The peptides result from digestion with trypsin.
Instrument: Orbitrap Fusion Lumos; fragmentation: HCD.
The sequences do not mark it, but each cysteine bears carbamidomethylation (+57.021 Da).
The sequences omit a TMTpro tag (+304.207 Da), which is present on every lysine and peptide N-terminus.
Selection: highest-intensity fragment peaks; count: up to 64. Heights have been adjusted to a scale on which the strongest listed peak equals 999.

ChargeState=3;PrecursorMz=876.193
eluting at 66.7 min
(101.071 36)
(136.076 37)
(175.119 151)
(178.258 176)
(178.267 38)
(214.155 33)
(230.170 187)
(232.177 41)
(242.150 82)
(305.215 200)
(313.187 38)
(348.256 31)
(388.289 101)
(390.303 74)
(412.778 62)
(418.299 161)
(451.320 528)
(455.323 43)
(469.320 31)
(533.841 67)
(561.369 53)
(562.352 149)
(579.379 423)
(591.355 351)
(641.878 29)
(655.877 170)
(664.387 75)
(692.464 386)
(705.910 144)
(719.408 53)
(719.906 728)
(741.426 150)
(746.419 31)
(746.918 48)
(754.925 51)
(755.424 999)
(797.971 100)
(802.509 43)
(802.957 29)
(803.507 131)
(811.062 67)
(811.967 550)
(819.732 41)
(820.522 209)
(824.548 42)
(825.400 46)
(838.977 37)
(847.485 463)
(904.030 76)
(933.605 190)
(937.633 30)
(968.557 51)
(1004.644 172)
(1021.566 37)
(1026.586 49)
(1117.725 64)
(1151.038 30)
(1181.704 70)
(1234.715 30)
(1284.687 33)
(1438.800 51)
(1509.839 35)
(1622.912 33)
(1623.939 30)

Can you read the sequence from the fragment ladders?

Taking the precursor at m/z 876.193 with its charge of 3+, we get a neutral mass of 2625.557 Da.

y ions, from the C-terminus, starting at water plus a proton (19.018):
y1 451.320: +432.302 = K(+304.21)
y2 579.379: +128.059 = Q
y3 692.464: +113.085 = L/I
y4 820.522: +128.058 = Q
y5 933.605: +113.083 = L/I
y6 1004.644: +71.039 = A
y7 1117.725: +113.081 = L/I
From: last y ion; to: whole peptide (MH+); difference: 1508.84 = a gap, left open

We read the b series from the N-terminus, starting from a proton (1.007):
b2 824.548: +823.541 = maybe K(+304.21) + S, after taking off the terminal +304.21; order not shown
b3 937.633: +113.085 = L/I
b5 1181.704: +244.071 = maybe D + E, or M(+15.99) + P; order not shown
b7 1438.800: +257.096 = maybe C(+57.02) + P, or E + Q; order not shown
b8 1509.839: +71.039 = A
b9 1622.912: +113.073 = L/I

Reading, N- to C-terminus: [823.541 Da]L[244.071 Da][257.096 Da]ALALQLQK (unresolved stretches are given as masses). L = Leu or Ile.

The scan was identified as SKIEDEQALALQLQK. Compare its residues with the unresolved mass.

823.541 Da is (+304.21)-SK(+304.21), whose residues add up to 823.541.
244.071 Da is ED, whose residues add up to 244.070.
257.096 Da is EQ, whose residues add up to 257.101.
The peptide's calculated mass is 2625.552 Da.

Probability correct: 99%
Peak assignments:
* 451.320 = y1
* 579.379 = y2
* 692.464 = y3
* 820.522 = y4
* 933.605 = y5
* 1004.644 = y6
* 1117.725 = y7
* 824.548 = b2
* 412.778 = b2^2
* 937.633 = b3
* 469.320 = b3^2
* 533.841 = b4^2
* 1181.704 = b5
* 591.355 = b5^2
* 655.877 = b6^2
* 1438.800 = b7
* 719.906 = b7^2
* 1509.839 = b8
* 755.424 = b8^2
* 1622.912 = b9
* 811.967 = b9^2
* 847.485 = b10^2
* 904.030 = b11^2
* 561.369 = y2-18
* 562.352 = y2-17
* 802.509 = y4-18
* 746.419 = b8-18^2
* 746.918 = b8-17^2
* 802.957 = b9-18^2
* 838.977 = b10-17^2
* 214.155 = int. LQ-28
* 242.150 = int. LQ
* 313.187 = int. QAL
* 101.071 = imm(Q)
* 305.215 = whole tag